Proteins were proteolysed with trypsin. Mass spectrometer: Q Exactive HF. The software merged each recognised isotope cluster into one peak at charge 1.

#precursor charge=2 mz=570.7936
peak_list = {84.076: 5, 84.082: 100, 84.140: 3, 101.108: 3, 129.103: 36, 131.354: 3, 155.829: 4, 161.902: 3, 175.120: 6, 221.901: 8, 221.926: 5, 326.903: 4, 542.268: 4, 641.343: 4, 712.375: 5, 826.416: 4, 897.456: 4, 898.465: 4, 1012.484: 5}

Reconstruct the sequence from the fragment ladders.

The precursor sits at m/z 570.7936 with charge 2+, so the neutral mass is 1139.573 Da.

The y ladder begins at 19.018 (water plus a proton) and is read from the C-terminus:
y1 175.120: +156.102 = R
y ion 542.268: +367.148 = unidentified residues
y ion 641.343: +99.075 = V
y ion 712.375: +71.032 = A
y ion 826.416: +114.041 = N
y ion 897.456: +71.040 = A
y ion 1012.484: +115.028 = D
MH+ exceeds the last y ion by 128.10, corresponding to K

So far the sequence reads KDANAV[gap 367.148]R, with masses in place of the unread parts.

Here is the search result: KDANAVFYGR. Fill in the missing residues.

Gap 367.148 -> FYG (367.153)
Calculated mass 1139.572 Da; observed 1139.573 Da.

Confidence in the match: 99%
Ion assignments: 84.082 -> immonium K-17, 101.108 -> a1, 175.120 -> y1, 542.268 -> y4, 641.343 -> y5, 712.375 -> y6, 826.416 -> y7, 897.456 -> y8, 898.465 -> y8 13C, 1012.484 -> y9